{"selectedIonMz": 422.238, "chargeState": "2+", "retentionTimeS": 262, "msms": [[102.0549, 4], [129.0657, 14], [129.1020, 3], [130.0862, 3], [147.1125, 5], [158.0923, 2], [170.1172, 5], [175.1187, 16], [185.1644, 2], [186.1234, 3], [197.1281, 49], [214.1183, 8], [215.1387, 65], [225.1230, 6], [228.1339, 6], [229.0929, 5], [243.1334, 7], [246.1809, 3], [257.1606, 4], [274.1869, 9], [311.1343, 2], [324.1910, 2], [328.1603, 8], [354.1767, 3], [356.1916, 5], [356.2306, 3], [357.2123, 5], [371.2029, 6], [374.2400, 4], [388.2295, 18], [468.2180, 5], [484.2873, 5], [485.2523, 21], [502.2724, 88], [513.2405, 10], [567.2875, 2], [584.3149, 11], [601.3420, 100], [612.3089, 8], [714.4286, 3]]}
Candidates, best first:
* EIVNNVR (0.99)
Formula: C35H62N12O12
Calculated monoisotopic mass: 842.4610 Da
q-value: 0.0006
Fragment annotation: y5 = 601.3420, y4 = 502.2724, a2 = 215.1387, y3 = 388.2295, y1 = 175.1187, y5-17 = 584.3149, y2 = 274.1869, int VN = 214.1183, int VNN = 328.1603, b2 = 243.1334, y3-17 = 371.2029, b2-18 = 225.1230, int NN = 229.0929, a1 = 102.0549, y2-17 = 257.1606, y6 = 714.4286, int VN-28 = 186.1234, y1-17 = 158.0923, b3-18 = 324.1910

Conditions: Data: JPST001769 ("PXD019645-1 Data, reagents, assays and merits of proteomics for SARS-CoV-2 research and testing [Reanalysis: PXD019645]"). The protein sample was treated with trypsin for digestion. Note that the instrument was Orbitrap Fusion Lumos.